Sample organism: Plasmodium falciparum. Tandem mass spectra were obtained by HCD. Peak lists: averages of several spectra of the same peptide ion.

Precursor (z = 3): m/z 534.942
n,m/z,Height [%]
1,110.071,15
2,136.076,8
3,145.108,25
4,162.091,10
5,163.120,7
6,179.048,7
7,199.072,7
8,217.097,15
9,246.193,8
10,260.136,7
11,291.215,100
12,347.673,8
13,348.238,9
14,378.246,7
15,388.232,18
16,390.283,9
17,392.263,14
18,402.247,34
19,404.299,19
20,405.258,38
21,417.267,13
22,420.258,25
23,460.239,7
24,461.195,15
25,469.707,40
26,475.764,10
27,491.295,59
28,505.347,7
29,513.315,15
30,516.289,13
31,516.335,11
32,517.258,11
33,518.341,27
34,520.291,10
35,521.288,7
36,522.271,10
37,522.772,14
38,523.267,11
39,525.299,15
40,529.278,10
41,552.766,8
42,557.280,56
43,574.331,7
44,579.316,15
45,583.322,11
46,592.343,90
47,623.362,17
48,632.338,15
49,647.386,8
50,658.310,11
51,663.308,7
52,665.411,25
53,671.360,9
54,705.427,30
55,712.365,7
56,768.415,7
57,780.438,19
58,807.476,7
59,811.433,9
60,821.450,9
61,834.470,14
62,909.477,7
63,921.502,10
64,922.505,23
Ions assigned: 291.215 y1, 557.280 b4, 469.707 b7²⁺, 405.258 y2, 518.341 y3, 145.108 tag ion, 665.411 y4, 780.438 y5, 388.232 y2-NH3, 110.071 H immonium, 461.195 b7-NH3²⁺, 529.278 a4, 347.673 b5²⁺, 909.477 y6
Hits:
1. (itraq4)-NSPNHEDFLNK(itraq4): almost certain, 99%
Formula: C64[13C]6H107N19[15N]2O22
Monoisotopic mass: 1601.8042 Da
Matched intensity: 36%
Residues whose order the peaks leave open: N1-N4